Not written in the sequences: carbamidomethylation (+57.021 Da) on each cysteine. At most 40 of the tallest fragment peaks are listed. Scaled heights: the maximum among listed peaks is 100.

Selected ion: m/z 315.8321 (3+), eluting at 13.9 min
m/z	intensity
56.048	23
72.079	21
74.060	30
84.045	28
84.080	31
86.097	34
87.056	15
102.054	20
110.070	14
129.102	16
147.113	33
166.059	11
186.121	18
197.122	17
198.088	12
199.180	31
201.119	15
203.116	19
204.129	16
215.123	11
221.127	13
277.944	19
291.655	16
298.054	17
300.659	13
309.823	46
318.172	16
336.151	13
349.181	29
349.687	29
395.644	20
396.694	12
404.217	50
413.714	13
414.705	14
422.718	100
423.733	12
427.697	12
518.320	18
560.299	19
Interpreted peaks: 147.113 [y1 +K]; 74.060 [y1++]; 204.129 [y2 +G]; 318.172 [y3 +N]; 560.299 [y5 +EL]; 349.181 [y6++ +H]; 422.718 [y7++ +F]; 129.102 [y1-H2O]; 186.121 [y2-H2O]; 413.714 [y7-H2O++]; 221.127 [a2]; 309.823 [precursor-H2O+++]; 84.045 [imm E-H2O]; 84.080 [imm K-NH3]; 86.097 [imm L/I]; 87.056 [imm N]; 102.054 [imm E]; 110.070 [imm H]
Candidates, best first:
  TFHELNGK | very strong
Calculated monoisotopic mass: 944.4716 Da
Cleavages seen: 6 of 7
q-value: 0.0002
Residues the ladder does not order: E4-L5

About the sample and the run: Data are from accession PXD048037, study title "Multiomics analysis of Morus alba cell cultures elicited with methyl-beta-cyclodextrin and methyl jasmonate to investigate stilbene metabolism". Sample: Morus alba. Experimental condition: material: suspension culture cells; extract: total protein, phenol extraction, tryptic digest. The digestion used trypsin. Fragmentation by CID; spectra measured on 6550 iFunnel Q-TOF LC/MS.